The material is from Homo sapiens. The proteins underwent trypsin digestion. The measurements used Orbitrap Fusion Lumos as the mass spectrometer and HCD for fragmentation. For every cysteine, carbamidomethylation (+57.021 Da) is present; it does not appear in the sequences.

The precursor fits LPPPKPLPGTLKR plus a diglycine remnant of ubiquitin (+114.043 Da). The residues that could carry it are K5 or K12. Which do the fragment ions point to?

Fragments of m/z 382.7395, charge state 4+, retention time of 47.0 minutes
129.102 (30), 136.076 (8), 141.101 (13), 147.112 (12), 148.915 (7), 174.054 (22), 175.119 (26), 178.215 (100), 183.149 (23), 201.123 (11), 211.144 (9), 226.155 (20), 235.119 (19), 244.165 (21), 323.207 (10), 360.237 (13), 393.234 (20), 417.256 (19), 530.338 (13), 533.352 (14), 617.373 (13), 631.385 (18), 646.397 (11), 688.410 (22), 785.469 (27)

With the modification on K12 there is a fit to y6++ at 393.234, y5 at 688.410 and y6 at 785.469; with it on K5 there is not. The site of modification is K12; the peptide is LPPPKPLPGTLK(gg)R.

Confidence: high
Annotation: 175.119 y1, 183.149 a2, 211.144 b2, 323.207 internal-PPK, 393.234 y6++, 417.256 y2, 530.338 y3, 533.352 b5, 631.385 y4, 688.410 y5, 785.469 y6